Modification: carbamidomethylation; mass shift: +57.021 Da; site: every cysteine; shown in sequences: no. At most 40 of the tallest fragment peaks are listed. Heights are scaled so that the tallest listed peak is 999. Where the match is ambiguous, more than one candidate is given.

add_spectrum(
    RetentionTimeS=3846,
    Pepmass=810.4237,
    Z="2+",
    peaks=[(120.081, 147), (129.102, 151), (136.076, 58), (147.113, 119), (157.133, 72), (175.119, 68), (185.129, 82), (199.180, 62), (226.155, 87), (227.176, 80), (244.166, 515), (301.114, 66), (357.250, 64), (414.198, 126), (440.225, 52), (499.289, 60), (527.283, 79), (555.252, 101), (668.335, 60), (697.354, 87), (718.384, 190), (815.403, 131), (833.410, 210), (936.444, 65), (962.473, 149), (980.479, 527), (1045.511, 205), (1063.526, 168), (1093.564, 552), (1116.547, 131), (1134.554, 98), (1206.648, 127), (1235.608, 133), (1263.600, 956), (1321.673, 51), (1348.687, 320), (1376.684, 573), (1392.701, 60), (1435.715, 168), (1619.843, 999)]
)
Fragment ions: 175.119 is y1 +R | 718.384 is y6 | 833.410 is y7 +D | 980.479 is y8 +F | 1093.564 is y9 +L | 1206.648 is y10 +I | 1321.673 is y11 +D | 1435.715 is y13 +GG | 185.129 is b2 +IA | 414.198 is b5 +GGD | 527.283 is b6 +I | 815.403 is y7-18 | 962.473 is y8-18 | 157.133 is a2 | 499.289 is a6 | 1619.843 is prec | 301.114 is int. AGGD | 120.081 is F immonium
Matches: {"IAGGDILFDSQNLTR": "99%"}
Modified residues: none
Chemical formula: C70H114N20O24
Theoretical neutral mass: 1618.8315 Da
Precursor mass error: +0.8 ppm
Order not fixed by the main ion series: I1-A2, S10-T14

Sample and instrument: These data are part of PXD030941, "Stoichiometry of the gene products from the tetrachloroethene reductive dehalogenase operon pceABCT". For digestion, trypsin was used. Run on Orbitrap Exploris 480.